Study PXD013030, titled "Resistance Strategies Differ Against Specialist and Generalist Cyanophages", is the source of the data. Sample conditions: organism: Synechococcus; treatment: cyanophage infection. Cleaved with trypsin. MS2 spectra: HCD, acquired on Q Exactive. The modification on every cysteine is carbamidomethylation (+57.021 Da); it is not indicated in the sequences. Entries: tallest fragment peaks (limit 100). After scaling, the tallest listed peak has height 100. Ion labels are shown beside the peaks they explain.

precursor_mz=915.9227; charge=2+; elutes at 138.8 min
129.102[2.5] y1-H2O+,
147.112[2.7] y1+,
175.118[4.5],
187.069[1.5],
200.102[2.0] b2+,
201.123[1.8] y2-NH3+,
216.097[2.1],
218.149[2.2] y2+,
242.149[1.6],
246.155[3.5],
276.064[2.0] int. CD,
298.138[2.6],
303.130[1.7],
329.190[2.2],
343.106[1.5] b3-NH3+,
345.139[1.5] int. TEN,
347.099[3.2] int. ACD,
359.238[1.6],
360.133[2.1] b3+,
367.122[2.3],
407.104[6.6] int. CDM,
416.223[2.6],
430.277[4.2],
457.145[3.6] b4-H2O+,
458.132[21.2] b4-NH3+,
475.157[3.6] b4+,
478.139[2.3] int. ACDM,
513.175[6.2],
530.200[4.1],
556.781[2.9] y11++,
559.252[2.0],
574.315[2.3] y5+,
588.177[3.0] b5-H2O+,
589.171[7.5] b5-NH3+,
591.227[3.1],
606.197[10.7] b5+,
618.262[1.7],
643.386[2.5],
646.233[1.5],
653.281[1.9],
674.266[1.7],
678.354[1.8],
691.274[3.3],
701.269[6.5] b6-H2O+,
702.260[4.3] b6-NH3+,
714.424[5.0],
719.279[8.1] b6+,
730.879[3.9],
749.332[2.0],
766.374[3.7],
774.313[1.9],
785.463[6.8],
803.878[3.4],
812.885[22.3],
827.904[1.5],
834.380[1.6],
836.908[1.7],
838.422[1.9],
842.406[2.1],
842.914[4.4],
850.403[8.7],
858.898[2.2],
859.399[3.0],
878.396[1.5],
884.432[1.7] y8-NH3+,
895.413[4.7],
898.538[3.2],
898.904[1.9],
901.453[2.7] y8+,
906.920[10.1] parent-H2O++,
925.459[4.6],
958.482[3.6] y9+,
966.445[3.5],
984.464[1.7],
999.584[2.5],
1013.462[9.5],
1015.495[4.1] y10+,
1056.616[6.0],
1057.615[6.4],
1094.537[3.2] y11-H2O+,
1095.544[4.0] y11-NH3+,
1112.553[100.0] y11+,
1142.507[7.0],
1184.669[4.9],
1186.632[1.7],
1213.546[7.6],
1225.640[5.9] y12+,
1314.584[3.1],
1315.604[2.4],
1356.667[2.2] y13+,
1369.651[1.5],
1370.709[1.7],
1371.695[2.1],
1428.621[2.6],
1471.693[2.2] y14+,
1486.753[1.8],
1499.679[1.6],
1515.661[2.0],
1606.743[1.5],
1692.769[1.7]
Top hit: QACDMIPGGPTENLEAK [99%]
Formula: C75H123N21O28S2 | Explained intensity: 52% | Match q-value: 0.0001 | Observed mass: 1829.831 Da | Residues the ladder does not order: Q1-A2, P10-E12, N13-E15
Likely co-fragmented peptide: DSISNTAEYGDYVSGPR, charge 2, m/z 915.91; its peaks: y1+ 175.118, y3+ 329.190, y4+ 416.223, y6+ 678.354, y8+ 850.403, y9+ 1013.462, y10+ 1142.507, y11+ 1213.546, y12+ 1314.584, y13+ 1428.621, y14+ 1515.661